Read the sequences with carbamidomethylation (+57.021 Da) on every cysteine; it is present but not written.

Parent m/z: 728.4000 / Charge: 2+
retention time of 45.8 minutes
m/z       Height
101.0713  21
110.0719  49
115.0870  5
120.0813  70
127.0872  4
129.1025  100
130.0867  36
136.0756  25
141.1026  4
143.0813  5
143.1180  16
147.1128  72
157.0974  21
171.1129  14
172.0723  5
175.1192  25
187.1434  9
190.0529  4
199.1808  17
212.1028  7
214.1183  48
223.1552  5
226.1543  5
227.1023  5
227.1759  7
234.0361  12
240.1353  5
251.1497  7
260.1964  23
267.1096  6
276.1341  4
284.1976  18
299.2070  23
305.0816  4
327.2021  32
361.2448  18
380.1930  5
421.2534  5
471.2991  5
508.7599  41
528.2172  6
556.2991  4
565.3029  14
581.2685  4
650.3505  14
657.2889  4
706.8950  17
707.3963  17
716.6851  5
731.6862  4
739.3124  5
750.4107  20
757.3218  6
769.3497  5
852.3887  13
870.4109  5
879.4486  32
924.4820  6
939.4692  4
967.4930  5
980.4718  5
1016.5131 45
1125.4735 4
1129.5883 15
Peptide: [Carbamyl]-IGILHENFQTLK (firm)
Mods: carbamylation on the N-terminus
Elemental formula: C66H106N18O19
Share of listed intensity explained: 78%
Backbone bonds with an ion: 10 of 11
Measured neutral mass: 1454.785 Da
Residues the ladder does not order: N7-F8
Peak labels: 129.1025 is a1, 147.1128 is y1, 120.0813 is imm(F), 110.0719 is imm(H), 214.1183 is b2, 1016.5131 is y8, 508.7599 is y8++, 130.0867 is y1-NH3, 879.4486 is y7, 327.2021 is b3, 299.2070 is a3, 260.1964 is y2, 157.0974 is b1, 101.0713 is imm(Q), 750.4107 is y6, 361.2448 is y3, 284.1976 is int. GIL, 199.1808 is int. IL-CO, 143.1180 is int. GI-CO, 1129.5883 is y9, 565.3029 is y9++, 171.1129 is int. GI, 650.3505 is y11++, 227.1759 is int. IL, 251.1497 is int. LH, 528.2172 is int. HENF, 267.1096 is int. HE, 967.4930 is b8, 421.2534 is int. GILH, 380.1930 is int. LHE, 471.2991 is y4-H2O, 223.1552 is int. LH-CO, 276.1341 is int. FQ, 556.2991 is y9-H2O++

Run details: Derived from Homo sapiens. Experimental condition: material: lung tissue; clinical group: lung squamous cell carcinoma tumor; method: label-free LC-MS/MS, Q Exactive, basic reversed-phase fractionation; fraction: bRPLC fraction 06. Peptides were produced with trypsin as the protease. Fragmentation | HCD.